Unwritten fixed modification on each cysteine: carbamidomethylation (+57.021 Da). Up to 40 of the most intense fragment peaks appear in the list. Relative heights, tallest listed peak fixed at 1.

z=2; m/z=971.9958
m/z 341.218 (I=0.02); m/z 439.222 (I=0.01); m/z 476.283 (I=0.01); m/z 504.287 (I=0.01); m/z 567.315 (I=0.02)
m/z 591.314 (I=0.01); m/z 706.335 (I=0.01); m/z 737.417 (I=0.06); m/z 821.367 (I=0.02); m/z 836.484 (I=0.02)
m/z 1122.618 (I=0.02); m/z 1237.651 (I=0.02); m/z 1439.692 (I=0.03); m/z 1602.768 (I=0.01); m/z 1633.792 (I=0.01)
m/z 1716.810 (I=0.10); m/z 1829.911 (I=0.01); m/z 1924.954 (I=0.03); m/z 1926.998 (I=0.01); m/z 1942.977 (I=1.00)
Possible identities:
- IINYSN(deam)DGTQVGLKEYK [0.99]
Modifications: deamidation on N6; Formula: C86H135N21O30; Error: +4.5 ppm; Share of listed intensity explained: 96%; Precursor neutral mass: 1941.977 Da; Order not fixed by the main ion series: G8-Q10, G12-L13, Y16-K17
Marked peaks:
* 341.218 = b3
* 439.222 = y3
* 504.287 = b4
* 567.315 = y4
* 591.314 = b5
* 706.335 = b6
* 737.417 = y6
* 821.367 = b7
* 836.484 = y7
* 1122.618 = y10
* 1237.651 = y11
* 1439.692 = y13
* 1602.768 = y14
* 1633.792 = b15
* 1716.810 = y15
* 1829.911 = y16
* 1942.977 = precursor

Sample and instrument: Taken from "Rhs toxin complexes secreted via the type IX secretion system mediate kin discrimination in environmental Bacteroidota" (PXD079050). Organism: Chryseobacterium nematophagum. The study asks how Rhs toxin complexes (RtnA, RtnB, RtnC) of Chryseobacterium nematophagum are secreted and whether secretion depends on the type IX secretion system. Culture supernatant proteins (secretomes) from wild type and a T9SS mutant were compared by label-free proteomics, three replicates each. Recorded for this sample: material: culture supernatant (secreted proteins); genotype: wild type; time: overnight culture; extract: TCA precipitation. Proteins were subjected to digestion with trypsin. The experiment used timsTOF HT as its mass spectrometer.